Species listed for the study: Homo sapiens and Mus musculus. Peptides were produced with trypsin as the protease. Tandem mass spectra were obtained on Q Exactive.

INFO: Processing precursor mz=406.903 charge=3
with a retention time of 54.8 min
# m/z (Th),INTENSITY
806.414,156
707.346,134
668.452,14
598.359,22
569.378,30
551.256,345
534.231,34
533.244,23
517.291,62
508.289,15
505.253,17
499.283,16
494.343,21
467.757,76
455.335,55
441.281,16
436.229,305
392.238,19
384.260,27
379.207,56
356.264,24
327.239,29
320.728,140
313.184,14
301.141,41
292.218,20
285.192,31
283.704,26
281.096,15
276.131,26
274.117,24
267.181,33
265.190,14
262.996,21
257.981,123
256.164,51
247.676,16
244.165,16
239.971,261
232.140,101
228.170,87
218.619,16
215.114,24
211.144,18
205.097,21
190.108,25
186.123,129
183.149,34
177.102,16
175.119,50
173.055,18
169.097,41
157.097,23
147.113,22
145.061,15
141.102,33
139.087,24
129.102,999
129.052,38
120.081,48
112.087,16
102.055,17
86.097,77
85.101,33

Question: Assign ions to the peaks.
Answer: 129.102 is int VG-CO, 551.256 is y5, 436.229 is y4, 806.414 is y8, 707.346 is y7, 186.123 is b2, 232.140 is y2, 228.170 is int KV, 467.757 is y9²⁺, 517.291 is y10²⁺, 379.207 is y3, 455.335 is int KVKV, 256.164 is int VGV, 175.119 is y1, 120.081 is imm F, 169.097 is b2-NH3, 534.231 is y5-NH3, 267.181 is b3-H2O, 285.192 is b3, 569.378 is b6, 327.239 is int VKV, 384.260 is int VKVG, 276.131 is y5²⁺, 190.108 is y3²⁺, 215.114 is y2-NH3, 356.264 is int KVK, 157.097 is int VG, 494.343 is b5-H2O, 205.097 is int GF, 392.238 is b8²⁺, 173.055 is int N[Deamidated]G, 112.087 is imm R-NH3, 177.102 is int GF-CO, 218.619 is y4²⁺, 247.676 is b5-H2O²⁺, 145.061 is int N[Deamidated]G-CO

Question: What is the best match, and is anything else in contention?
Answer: GKVKVGVN[Deamidated]GFGR
Estimated probability: 99%

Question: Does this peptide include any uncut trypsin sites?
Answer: Number missed: 2, directly after K2 and K4.